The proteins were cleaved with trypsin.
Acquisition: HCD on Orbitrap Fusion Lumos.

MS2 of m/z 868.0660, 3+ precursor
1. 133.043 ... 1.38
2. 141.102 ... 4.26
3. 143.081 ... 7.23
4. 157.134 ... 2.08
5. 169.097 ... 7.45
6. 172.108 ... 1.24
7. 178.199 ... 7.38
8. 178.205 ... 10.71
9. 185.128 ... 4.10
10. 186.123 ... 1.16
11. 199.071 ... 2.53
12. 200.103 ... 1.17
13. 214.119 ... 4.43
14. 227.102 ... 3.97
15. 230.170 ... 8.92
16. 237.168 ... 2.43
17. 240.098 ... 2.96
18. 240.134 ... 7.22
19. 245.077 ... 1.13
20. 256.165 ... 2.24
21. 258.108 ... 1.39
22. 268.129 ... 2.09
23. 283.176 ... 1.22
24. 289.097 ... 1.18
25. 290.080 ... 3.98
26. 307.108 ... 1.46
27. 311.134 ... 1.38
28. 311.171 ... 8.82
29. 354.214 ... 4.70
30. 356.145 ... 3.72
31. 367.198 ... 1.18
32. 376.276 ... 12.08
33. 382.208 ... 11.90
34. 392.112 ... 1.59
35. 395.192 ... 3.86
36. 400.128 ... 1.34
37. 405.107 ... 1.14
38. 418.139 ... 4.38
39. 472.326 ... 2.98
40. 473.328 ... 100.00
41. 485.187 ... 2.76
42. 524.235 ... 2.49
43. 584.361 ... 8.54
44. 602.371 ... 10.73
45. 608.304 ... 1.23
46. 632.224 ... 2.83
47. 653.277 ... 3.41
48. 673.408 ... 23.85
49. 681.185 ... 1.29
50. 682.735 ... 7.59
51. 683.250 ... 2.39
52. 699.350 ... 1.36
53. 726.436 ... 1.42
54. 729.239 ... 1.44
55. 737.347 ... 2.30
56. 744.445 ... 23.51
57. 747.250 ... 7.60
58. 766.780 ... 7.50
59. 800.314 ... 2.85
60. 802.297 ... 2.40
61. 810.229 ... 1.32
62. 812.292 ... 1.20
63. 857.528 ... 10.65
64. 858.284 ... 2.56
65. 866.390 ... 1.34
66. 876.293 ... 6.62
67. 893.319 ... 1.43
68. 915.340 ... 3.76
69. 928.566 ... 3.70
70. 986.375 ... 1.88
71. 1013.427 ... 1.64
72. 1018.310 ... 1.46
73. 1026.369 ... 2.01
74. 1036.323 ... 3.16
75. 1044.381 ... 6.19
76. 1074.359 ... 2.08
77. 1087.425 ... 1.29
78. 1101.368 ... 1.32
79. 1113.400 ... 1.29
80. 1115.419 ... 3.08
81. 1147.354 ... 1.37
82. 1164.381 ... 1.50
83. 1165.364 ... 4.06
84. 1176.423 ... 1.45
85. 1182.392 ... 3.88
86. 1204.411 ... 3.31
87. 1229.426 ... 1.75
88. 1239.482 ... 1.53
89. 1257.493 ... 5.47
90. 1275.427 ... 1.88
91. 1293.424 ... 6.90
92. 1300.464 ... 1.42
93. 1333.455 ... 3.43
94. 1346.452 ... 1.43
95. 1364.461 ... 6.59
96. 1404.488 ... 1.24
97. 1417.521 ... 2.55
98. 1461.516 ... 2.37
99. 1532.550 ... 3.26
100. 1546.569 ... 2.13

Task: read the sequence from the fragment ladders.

The precursor appears at m/z 868.0660 with charge 3+; its neutral mass is 2601.176 Da.

y ladder (C-terminus first), start = water + proton (19.018):
y1 376.276: +357.258 = K(+229.16)
y2 473.328: +97.052 = P
y3 602.371: +129.043 = E
y4 673.408: +71.037 = A
y5 744.445: +71.037 = A
y6 857.528: +113.083 = L/I
y7 928.566: +71.038 = A
MH+ - last y ion: 1673.62 = residues left unassigned

We read the b series from the N-terminus, starting from a proton (1.007):
b2 143.081: +142.074 = possibly A + A
b3 214.119: +71.038 = A
b4 311.171: +97.052 = P
b5 382.208: +71.037 = A
b7 608.304: +226.096 = possibly E + P
b8 737.347: +129.043 = E
b9 866.390: +129.043 = E
b10 1013.427: +147.037 = M(+15.99)
b12 1257.493: +244.066 = possibly D + E
b13 1417.521: +160.028 = C(+57.02)
b14 1546.569: +129.048 = E

b 1546.569 plus y 928.566 differs from the neutral mass plus two protons by 128.06 = Q

These steps get as far as (142.074 Da)APA(226.096 Da)EEM[Oxidation](244.066 Da)C[Carbamidomethyl]EQALAAEPK[TMT6plex], leaving the gaps open. L = Leu or Ile.

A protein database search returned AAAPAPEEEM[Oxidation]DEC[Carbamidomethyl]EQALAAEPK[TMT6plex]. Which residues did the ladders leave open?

AA accounts for the 142.074 gap (calc. 142.074).
PE accounts for the 226.096 gap (calc. 226.095).
DE accounts for the 244.066 gap (calc. 244.070).
Whole peptide: calculated 2601.178 Da, measured 2601.176.

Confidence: 0.99
Peak identities: 133.043 = C(cam) immonium, 141.102 = int. AP-CO, 143.081 = b2, 157.134 = int. AL-CO, 169.097 = int. AP, 172.108 = int. QA-CO, 185.128 = int. AL, 186.123 = a3, 200.103 = int. QA, 214.119 = b3, 227.102 = int. PE, 230.170 = cleaved tag, 237.168 = y2++, 240.098 = int. EQ-H2O, 240.134 = int. AAP, 245.077 = int. DE, 256.165 = int. ALA, 258.108 = int. EQ, 283.176 = a4, 290.080 = int. EC[Carbamidomethyl], 311.171 = b4, 354.214 = a5, 356.145 = int. PEE, 376.276 = y1, 382.208 = b5, 392.112 = int. EM[Oxidation]D, 395.192 = int. PAPE, 400.128 = int. C[Carbamidomethyl]EQ-H2O, 405.107 = int. DEC[Carbamidomethyl], 418.139 = int. C[Carbamidomethyl]EQ, 473.328 = y2, 485.187 = int. PEEE, 524.235 = int. PAPEE, 584.361 = y3-H2O, 602.371 = y3, 608.304 = b7, 632.224 = int. PEEEM[Oxidation], 653.277 = int. PAPEEE, 673.408 = y4, 726.436 = y5-H2O, 737.347 = b8, 744.445 = y5, 747.250 = int. PEEEM[Oxidation]D, 857.528 = y6, 866.390 = b9, 928.566 = y7, 1013.427 = b10, 1239.482 = b12-H2O, 1257.493 = b12, 1417.521 = b13, 1546.569 = b14